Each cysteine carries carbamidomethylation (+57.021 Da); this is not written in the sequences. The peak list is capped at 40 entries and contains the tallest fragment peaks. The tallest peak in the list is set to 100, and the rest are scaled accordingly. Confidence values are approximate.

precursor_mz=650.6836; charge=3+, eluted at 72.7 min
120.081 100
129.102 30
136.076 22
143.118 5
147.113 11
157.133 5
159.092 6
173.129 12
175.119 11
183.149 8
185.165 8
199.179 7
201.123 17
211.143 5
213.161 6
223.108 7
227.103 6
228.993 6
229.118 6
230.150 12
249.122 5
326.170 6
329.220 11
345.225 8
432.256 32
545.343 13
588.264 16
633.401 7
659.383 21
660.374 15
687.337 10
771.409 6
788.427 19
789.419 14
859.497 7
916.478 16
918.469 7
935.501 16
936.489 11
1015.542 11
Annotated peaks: 120.081: F immonium, 173.129: int(IS-CO), 175.119: y1, 183.149: int(PL-CO), 201.123: int(IS), 211.143: int(PL), 229.118: int(LD), 230.150: b2, 326.170: int(PLD), 329.220: b3, 345.225: y3, 432.256: y4, 545.343: y5, 588.264: int(PLDFD), 659.383: y6, 687.337: int(PLDFDV), 788.427: y7, 916.478: b8, 918.469: y8-NH3, 935.501: y8, 1015.542: b9
Suggested sequence: TKVPLDFDVFENISLGR
Match probability: 0.99
Alternatives: -
PTMs: none
Chemical formula: C89H140N22O27
Theoretical neutral mass: 1949.0258 Da
Mass error: +1.6 ppm
Share of listed intensity explained: 66%
Measured neutral mass: 1949.029 Da
Order taken from the database: T1-K2, P4-D8, L15-G16

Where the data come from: The sample: organism: Metallosphaera javensis and Candidatus Micrarchaeota ARM-1; material: whole cells; treatment: co-culture with symbiont ARM-1. The protease used was trypsin. MS2 spectra: HCD, acquired on Orbitrap Exploris 480.